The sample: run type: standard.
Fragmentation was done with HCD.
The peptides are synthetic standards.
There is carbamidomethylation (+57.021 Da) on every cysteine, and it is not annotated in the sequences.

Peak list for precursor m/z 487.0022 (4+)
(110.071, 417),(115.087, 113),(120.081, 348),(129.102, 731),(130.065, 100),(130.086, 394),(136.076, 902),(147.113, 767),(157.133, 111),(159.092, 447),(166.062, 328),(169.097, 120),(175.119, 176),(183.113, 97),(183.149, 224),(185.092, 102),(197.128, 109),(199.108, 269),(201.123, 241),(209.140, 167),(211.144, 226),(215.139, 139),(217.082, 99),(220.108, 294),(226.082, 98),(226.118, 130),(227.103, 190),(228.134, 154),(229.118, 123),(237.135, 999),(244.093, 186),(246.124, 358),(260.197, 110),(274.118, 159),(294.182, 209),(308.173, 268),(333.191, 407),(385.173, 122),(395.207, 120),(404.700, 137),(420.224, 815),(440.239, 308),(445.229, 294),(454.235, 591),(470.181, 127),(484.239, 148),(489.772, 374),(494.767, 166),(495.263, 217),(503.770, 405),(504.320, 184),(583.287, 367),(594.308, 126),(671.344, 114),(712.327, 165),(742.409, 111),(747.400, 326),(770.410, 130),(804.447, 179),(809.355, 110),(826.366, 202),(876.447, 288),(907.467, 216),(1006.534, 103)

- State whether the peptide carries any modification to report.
  The answer is no.

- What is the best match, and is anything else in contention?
  - VHASKPASEVINEYSWK: almost certain

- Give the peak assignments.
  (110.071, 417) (immonium H),(115.087, 113) (?),(120.081, 348) (?),(129.102, 731) (y1-H2O),(130.065, 100) (?),(130.086, 394) (y1-NH3),(136.076, 902) (immonium Y),(147.113, 767) (y1),(157.133, 111) (?),(159.092, 447) (immonium W),(166.062, 328) (?),(169.097, 120) (PA internal),(175.119, 176) (?),(183.113, 97) (?),(183.149, 224) (?),(185.092, 102) (?),(197.128, 109) (?),(199.108, 269) (?),(201.123, 241) (EV-CO internal),(209.140, 167) (a2),(211.144, 226) (?),(215.139, 139) (?),(217.082, 99) (SE internal),(220.108, 294) (?),(226.082, 98) (NE-H2O internal),(226.118, 130) (?),(227.103, 190) (?),(228.134, 154) (IN internal),(229.118, 123) (EV internal),(237.135, 999) (b2),(244.093, 186) (NE internal),(246.124, 358) (SW-CO internal),(260.197, 110) (?),(274.118, 159) (SW internal),(294.182, 209) (?),(308.173, 268) (b3),(333.191, 407) (y2),(385.173, 122) (PASE internal),(395.207, 120) (b4),(404.700, 137) (?),(420.224, 815) (y3),(440.239, 308) (?),(445.229, 294) (b9-H2O(2+)),(454.235, 591) (b9(2+)),(470.181, 127) (?),(484.239, 148) (PASEV internal),(489.772, 374) (?),(494.767, 166) (b10-H2O(2+)),(495.263, 217) (b10-NH3(2+)),(503.770, 405) (b10(2+)),(504.320, 184) (?),(583.287, 367) (y4),(594.308, 126) (?),(671.344, 114) (?),(712.327, 165) (y5),(742.409, 111) (?),(747.400, 326) (?),(770.410, 130) (?),(804.447, 179) (?),(809.355, 110) (y6-NH3),(826.366, 202) (y6),(876.447, 288) (?),(907.467, 216) (b9),(1006.534, 103) (b10)

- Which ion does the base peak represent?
  m/z 237.135: b2, the first 2 residues (VH), charge 1+.